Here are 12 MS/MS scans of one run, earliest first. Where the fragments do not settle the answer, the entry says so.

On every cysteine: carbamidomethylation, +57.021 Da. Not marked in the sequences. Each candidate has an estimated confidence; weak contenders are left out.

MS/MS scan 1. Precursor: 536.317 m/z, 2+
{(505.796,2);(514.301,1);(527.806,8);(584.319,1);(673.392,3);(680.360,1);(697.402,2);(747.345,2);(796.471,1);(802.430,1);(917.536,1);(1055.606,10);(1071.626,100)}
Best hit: RLEAGGLVTR
Confidence: 90%
Other contenders: none in contention
Formula: C45H82N16O14; Organism: Caulobacter vibrioides; Measured neutral mass: 1070.619 Da
Assignments: precursor-NH3++ (527.81); b6 (584.32); y7 (673.39); b7 (697.40); b8 (796.47); precursor (1071.63)

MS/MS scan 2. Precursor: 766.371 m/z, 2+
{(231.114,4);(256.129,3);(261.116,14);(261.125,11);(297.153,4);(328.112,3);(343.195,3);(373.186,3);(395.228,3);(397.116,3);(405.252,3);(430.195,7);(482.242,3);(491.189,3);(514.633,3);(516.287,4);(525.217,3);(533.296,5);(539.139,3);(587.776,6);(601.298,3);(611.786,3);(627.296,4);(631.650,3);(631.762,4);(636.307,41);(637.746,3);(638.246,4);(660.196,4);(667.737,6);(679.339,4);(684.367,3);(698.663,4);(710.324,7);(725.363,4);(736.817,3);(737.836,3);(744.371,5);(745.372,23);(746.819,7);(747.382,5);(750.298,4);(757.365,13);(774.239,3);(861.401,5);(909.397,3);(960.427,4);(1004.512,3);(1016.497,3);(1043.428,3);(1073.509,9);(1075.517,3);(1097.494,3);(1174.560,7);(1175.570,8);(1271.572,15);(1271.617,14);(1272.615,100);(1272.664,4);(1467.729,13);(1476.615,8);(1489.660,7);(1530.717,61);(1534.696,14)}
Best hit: IM[+15.9949]PTGGVDPDEASVK
Confidence: 90%
Other contenders: none in contention
Formula: C64H106N16O25S; Organism: Caulobacter vibrioides; Measured neutral mass: 1530.727 Da
Assignments: internal-PTG (256.13); b2 (261.13); internal-DPD (328.11); y7++ (373.19); b4-CH4SO (395.23); y5 (533.30); y12++ (587.78); y13-H2O++ (627.30); y13++ (636.31); y7 (745.37); precursor-H2O++ (757.37); y10 (1016.50); y11 (1073.51); y12 (1174.56); y12 isotope (1175.57); y13 (1271.62)

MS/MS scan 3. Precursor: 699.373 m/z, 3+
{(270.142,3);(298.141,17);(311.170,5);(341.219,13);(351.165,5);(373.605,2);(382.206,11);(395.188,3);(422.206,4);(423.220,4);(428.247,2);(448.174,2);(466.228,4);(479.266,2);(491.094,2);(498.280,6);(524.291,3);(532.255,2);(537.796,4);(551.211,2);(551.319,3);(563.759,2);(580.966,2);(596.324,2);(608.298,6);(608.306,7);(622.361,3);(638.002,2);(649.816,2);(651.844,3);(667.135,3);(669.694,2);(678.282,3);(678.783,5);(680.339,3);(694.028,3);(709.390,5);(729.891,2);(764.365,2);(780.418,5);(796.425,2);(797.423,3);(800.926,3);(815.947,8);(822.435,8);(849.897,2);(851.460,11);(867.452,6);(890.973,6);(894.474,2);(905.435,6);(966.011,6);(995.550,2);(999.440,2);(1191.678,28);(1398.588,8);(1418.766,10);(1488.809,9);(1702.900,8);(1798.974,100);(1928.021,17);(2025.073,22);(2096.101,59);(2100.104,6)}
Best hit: APEPAAAAPEPVKAAEPASPPK
Confidence: 99%
Other contenders: none in contention
Formula: C94H150N24O30; Organism: Caulobacter vibrioides; Measured neutral mass: 2095.097 Da
Assignments: a3 (270.14); b3 (298.14); internal-PAAA (311.17); y3 (341.22); internal-PAAAA (382.21); b4 (395.19); y4 (428.25); b5 (466.23); internal-PAAAAP (479.27); y10++ (498.28); internal-PEPVK (551.32); b7 (608.31); internal-PEPVKA (622.36); y14++ (709.39); y16++ (780.42); y8 (796.43); y17++ (815.95); y18++ (851.46); y9 (867.45); y19-H2O++ (890.97); b10 (905.44); y10 (995.55); y12 (1191.68); y15 (1488.81); y19 (1798.97); y20 (1928.02); y21 (2025.07); precursor (2096.10)

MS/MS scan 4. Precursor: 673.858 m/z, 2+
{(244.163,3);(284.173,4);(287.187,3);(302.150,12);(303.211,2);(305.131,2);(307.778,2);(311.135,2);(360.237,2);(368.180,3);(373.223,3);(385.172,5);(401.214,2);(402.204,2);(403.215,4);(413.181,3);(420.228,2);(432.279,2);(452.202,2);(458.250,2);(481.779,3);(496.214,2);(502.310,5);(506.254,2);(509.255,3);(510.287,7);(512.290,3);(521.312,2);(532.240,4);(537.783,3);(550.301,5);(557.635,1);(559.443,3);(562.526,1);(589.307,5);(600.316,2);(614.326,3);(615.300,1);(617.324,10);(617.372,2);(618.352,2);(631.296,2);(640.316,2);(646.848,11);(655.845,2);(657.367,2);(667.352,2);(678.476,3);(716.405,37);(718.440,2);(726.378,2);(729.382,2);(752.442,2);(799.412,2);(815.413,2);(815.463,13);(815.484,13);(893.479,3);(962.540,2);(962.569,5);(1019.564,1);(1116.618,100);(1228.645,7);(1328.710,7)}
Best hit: TEPGFVVDAAGKR
Confidence: 99%
Other contenders: none in contention
Formula: C59H95N17O19; Organism: Caulobacter vibrioides; Measured neutral mass: 1345.701 Da
Assignments: internal-PGF (302.15); y2 (303.21); y3 (360.24); b4 (385.17); y9++ (481.78); y5 (502.31); y10++ (510.29); b5 (532.24); y11-NH3++ (550.30); y6-NH3 (600.32); y12-H2O++ (614.33); y7 (716.41); y8 (815.46); y9 (962.54); y10 (1019.56); y11 (1116.62); y12-NH3 (1228.65)

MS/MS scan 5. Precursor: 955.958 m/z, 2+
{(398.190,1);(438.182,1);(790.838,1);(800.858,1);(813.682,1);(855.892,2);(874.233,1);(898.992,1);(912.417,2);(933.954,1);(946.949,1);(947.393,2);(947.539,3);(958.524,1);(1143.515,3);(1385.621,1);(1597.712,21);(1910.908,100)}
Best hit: VTLPDGSVETHDADEGIR
Confidence: 60%
Other contenders: none in contention
Measured neutral mass: 1909.901 Da
Assignments: y15-NH3++ (790.84); y16++ (855.89); y8 (912.42); precursor-H2O++ (946.95); y13 (1385.62); y15 (1597.71); precursor (1910.91)

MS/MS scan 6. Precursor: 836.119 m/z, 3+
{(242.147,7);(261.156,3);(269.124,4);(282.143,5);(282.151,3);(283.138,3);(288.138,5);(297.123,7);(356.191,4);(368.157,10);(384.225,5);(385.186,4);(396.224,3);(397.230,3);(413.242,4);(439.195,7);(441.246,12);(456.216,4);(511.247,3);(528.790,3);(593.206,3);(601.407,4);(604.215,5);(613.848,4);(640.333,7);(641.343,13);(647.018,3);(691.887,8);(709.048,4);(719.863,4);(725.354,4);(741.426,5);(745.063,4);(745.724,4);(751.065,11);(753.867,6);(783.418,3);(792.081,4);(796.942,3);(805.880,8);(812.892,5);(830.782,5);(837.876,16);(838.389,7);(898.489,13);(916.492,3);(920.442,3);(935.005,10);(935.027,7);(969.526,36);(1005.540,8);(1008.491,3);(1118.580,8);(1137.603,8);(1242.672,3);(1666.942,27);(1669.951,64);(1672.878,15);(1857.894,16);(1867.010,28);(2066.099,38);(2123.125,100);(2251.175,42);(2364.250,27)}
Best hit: AAIQGGAAAEGQVRPGSNAAEVVIAAK
Confidence: 90%
Other contenders: none in contention
Formula: C106H180N34O36; Organism: Caulobacter vibrioides; Measured neutral mass: 2505.335 Da
Assignments: internal-IQGG (356.19); b4 (384.23); b5 (441.25); y13++ (613.85); y14++ (691.89); y15++ (741.43); y24+++ (751.07); y16-NH3++ (796.94); y18++ (898.49); y20++ (969.53); y17 (1666.94); y19 (1867.01); y22 (2066.10); y23 (2123.13); y24 (2251.18); y25 (2364.25)

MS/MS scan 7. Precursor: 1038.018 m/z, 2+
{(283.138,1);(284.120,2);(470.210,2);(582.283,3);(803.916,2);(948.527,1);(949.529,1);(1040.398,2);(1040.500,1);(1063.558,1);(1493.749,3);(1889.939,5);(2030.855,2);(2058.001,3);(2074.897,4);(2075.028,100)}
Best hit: NAPADIPDAFDPNKTHVPR
Confidence: 90%
Other contenders: none in contention
Formula: C91H139N27O29; Organism: Caulobacter vibrioides; Measured neutral mass: 2074.021 Da
Assignments: b3 (283.14); b6 (582.28); y14++ (803.92); y8 (948.53); y8 isotope (949.53); y9 (1063.56); y13 (1493.75); y17 (1889.94); precursor (2075.03)

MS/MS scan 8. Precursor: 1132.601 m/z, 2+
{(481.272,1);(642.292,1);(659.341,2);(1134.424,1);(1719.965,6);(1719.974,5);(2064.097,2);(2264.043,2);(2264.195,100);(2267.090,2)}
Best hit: AEMNVPPSAKPGLTIVGAGPETK
Confidence: 60%
Other contenders: none in contention
Measured neutral mass: 2263.187 Da
Assignments: b6 (642.29); y7 (659.34); y18 (1719.97); y21 (2064.10); precursor (2264.20)

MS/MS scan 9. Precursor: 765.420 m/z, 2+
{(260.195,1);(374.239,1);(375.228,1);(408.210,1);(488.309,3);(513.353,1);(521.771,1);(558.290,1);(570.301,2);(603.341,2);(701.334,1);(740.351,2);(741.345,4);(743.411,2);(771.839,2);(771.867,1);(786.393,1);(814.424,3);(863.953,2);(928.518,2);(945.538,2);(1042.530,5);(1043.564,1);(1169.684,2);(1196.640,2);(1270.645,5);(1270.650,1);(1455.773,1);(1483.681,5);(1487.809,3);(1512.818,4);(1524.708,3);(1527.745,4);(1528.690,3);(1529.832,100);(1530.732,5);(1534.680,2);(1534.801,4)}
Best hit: RPTTGGMILDLDLK
Confidence: 90%
Other contenders: none in contention
Formula: C66H116N18O21S; Organism: Caulobacter vibrioides; Measured neutral mass: 1528.825 Da
Assignments: y2 (260.20); y3 (375.23); y4 (488.31); b10++ (521.77); b6 (570.30); y5 (603.34); b7 (701.33); b8 (814.42); b10 (1042.53); b12 (1270.65); precursor (1529.83)

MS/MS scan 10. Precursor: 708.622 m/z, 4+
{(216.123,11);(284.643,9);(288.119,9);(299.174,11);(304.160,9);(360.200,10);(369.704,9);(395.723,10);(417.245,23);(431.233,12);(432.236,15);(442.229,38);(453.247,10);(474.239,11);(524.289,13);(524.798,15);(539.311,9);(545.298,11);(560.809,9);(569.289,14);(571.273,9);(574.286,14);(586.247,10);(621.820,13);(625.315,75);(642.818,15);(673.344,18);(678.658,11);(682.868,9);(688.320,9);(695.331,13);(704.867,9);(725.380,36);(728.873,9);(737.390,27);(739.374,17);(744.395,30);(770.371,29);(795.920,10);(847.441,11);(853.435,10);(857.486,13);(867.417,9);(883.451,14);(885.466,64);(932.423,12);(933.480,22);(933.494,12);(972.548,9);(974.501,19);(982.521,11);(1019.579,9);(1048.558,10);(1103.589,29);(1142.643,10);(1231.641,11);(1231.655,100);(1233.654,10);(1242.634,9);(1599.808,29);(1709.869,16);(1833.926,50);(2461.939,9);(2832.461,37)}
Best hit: HEGRPVLGSIGQPYVNEIFIGHAGGAR
Confidence: 90%
Other contenders: none in contention
Formula: C126H195N39O36; Organism: Caulobacter vibrioides; Measured neutral mass: 2830.459 Da
Assignments: y5++ (216.12); internal-IGQ (299.17); y4 (360.20); y8++ (369.70); y5 (431.23); y7 (625.32); b14-H2O++ (737.39); b15++ (795.92); y9 (885.47); b9 (933.49); b11 (1103.59); b12 (1231.66); b17 (1833.93)
Likely co-fragmented peptide: KPETDAQLVAESIAQQLER [z=3] - y2 (304.16); y3 (417.25); b5 (571.27); y6 (744.40); b7 (770.37); y7 (857.49); b8 (883.45); b9 (982.52); b16 (1709.87)

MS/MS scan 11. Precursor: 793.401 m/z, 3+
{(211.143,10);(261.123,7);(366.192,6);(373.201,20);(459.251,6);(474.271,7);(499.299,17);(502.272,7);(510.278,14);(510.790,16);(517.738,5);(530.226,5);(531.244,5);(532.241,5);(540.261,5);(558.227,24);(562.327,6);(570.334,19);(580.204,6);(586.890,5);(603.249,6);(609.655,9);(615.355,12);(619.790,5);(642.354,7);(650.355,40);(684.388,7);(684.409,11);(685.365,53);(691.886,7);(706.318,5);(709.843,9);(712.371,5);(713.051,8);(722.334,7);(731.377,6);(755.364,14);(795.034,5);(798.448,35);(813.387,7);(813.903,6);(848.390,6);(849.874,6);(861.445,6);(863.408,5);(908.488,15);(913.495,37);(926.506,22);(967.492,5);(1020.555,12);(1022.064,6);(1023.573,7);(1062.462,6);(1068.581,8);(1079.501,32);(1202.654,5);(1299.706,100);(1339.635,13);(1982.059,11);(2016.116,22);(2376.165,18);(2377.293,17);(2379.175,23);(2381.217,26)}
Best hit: NLNDTTSSFVPYIQIDAPINR
Confidence: 90%
Other contenders: none in contention
Formula: C105H164N28O35; Organism: Caulobacter vibrioides; Measured neutral mass: 2377.181 Da
Assignments: internal-PI (211.14); internal-PY (261.12); y4 (499.30); y5 (570.33); y11++ (650.36); y6 (685.37); y7 (798.45); y8-H2O (908.49); y8 (926.51); b10 (1079.50); y10 (1202.65); y11 (1299.71)

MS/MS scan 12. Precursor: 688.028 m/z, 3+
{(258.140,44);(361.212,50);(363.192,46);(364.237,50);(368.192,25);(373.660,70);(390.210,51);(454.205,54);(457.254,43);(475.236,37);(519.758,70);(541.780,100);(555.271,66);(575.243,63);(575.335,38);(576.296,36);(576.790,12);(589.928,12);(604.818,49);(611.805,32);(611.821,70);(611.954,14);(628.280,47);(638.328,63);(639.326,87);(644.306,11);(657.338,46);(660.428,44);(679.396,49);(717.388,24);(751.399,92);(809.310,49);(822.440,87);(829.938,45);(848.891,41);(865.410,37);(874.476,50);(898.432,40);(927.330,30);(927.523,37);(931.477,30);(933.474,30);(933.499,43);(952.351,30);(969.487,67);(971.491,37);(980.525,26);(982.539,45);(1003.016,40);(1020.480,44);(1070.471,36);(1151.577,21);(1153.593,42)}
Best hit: ANVFHDTLALSAALFQTSR
Confidence: 90%
Other contenders: none in contention
Formula: C92H144N26O28; Organism: Caulobacter vibrioides; Measured neutral mass: 2061.062 Da
Assignments: y3 (363.19); b10++ (541.78); b11-H2O++ (576.30); b11-NH3++ (576.79); b12-H2O++ (611.82); y5 (638.33); y6 (751.40); y7 (822.44); b8 (898.43); b9 (969.49); y9 (980.53); b11-H2O (1151.58)

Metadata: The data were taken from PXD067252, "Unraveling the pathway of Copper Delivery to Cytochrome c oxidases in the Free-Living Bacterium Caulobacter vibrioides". Derived from Caulobacter vibrioides NA1000. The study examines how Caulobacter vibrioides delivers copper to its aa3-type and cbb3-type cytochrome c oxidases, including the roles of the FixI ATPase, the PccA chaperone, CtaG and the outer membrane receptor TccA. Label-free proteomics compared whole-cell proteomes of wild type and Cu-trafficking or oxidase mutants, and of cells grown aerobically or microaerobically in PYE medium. Conditions of this sample: strain: NA1000; material: whole cells. Enzyme: trypsin. Measurements were performed with timsTOF Pro as the instrument.